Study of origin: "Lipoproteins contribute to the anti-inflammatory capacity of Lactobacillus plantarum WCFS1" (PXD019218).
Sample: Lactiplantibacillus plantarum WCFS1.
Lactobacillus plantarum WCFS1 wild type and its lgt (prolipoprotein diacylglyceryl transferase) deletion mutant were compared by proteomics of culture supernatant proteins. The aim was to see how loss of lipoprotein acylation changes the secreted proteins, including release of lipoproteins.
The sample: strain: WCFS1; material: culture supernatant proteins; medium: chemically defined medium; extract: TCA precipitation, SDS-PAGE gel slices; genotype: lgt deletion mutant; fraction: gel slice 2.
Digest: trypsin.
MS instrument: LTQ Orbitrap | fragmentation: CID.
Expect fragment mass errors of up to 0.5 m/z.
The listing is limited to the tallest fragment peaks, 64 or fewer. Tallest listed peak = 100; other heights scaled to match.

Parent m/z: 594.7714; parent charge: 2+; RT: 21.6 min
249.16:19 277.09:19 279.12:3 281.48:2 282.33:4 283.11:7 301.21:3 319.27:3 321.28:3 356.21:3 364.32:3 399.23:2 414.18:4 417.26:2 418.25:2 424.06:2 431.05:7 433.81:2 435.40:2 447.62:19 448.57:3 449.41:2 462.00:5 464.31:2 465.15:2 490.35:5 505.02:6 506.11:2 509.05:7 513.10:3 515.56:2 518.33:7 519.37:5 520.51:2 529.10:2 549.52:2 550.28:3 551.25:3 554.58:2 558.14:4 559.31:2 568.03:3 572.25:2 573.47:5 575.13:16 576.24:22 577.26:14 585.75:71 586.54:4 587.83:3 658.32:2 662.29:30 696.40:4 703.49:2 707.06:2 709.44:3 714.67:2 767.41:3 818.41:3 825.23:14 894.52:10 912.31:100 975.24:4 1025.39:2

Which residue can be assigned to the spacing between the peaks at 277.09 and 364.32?
A residue mass of 87.03, that of serine (S), matches the observed gap of 87.23.

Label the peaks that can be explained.
319.27 is y2 | 518.33 is y4 | 575.13 is y5 | 662.29 is y6 | 825.23 is y7 | 912.31 is y8 | 1025.39 is y9 | 277.09 is b2 | 364.32 is b3 | 558.14 is y5-NH3 | 447.62 is y8-H2O^2 | 509.05 is b4-H2O | 249.16 is a2 | 585.75 is p-H2O^2

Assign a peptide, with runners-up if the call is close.
YLSYSGAQHY
Conf.: confident, 99%
Could also be: none close

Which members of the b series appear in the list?
b2 and b3.

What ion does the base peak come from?
The ion y8 accounts for m/z 912.31: the last 8 residues (SYSGAQHY), charge 1+.

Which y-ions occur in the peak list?
y2, y4, y5, y6, y7, y8 and y9.

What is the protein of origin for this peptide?
Lysozyme/muramidase, glycoside hydrolase family 25 (lp_3093, F9USK7), residues 600 to 609; number of other genes with the same peptide: 1.